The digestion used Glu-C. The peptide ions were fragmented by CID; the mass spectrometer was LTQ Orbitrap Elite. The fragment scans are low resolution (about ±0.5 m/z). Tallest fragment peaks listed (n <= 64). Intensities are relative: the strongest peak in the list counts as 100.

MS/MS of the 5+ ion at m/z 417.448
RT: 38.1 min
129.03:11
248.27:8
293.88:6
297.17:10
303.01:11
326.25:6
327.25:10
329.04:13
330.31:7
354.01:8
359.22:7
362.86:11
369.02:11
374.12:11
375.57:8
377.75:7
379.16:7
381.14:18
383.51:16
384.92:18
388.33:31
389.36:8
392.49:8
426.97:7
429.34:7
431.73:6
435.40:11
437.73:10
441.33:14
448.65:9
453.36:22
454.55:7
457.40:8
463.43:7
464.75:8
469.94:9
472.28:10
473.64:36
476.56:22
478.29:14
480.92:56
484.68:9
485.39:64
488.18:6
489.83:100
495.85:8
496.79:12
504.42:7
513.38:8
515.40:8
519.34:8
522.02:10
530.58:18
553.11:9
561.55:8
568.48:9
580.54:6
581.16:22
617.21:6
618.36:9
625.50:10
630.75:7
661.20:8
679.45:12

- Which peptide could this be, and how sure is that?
  1) KARALGVKVTNAGAKVRSQE (99%)

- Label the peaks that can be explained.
  473.64 is y9^2+, 519.34 is y4, 530.58 is y10^2+, 581.16 is y11^2+, 618.36 is y5, 679.45 is b7-NH3

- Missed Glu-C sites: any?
  Zero missed sites.

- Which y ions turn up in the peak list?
  y4, y5, y9, y10 and y11.